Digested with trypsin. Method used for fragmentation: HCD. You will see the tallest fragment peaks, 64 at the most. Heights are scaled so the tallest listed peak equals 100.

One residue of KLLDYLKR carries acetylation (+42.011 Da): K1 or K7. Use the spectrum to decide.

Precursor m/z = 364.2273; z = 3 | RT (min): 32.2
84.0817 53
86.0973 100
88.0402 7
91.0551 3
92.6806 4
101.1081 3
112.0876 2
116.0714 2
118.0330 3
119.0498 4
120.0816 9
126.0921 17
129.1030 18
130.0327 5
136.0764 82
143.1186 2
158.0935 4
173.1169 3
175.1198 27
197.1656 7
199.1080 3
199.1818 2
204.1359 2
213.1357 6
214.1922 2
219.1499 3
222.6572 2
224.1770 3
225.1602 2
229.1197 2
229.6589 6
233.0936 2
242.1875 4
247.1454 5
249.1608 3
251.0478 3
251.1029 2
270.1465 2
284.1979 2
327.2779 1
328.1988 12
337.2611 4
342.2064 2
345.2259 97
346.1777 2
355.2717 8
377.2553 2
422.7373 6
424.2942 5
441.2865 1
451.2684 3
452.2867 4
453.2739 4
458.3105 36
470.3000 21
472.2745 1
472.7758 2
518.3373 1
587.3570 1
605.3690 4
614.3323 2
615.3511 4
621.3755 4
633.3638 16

The fragment evidence, y2 at 345.2259, y3 at 458.3105 and b4 at 470.3000, agrees with K7 but not with K1. KLLDYLK[Acetyl]R, modified at K7.

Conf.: 0.90
Fragment assignments:
| m/z | ion |
|---|---|
| 84.0817 | Imm-K-NH3 |
| 86.0973 | Imm-L/I |
| 88.0402 | Imm-D |
| 101.1081 | a1 |
| 112.0876 | Imm-R-NH3 |
| 126.0921 | Imm-K(ac)-NH3 |
| 136.0764 | Imm-Y |
| 143.1186 | Imm-K(ac) |
| 158.0935 | y1-NH3 |
| 173.1169 | y2^2 |
| 175.1198 | y1 |
| 214.1922 | a2 |
| 224.1770 | b2-H2O |
| 225.1602 | b2-NH3 |
| 229.1197 | LD internal |
| 229.6589 | y3^2 |
| 242.1875 | b2 |
| 284.1979 | LK[Acetyl] internal |
| 327.2779 | a3 |
| 328.1988 | y2-NH3 |
| 337.2611 | b3-H2O |
| 342.2064 | LLD internal |
| 345.2259 | y2 |
| 355.2717 | b3 |
| 441.2865 | y3-NH3 |
| 452.2867 | b4-H2O |
| 453.2739 | b4-NH3 |
| 458.3105 | y3 |
| 470.3000 | b4 |
| 605.3690 | a5 |
| 615.3511 | b5-H2O |
| 621.3755 | y4 |
| 633.3638 | b5 |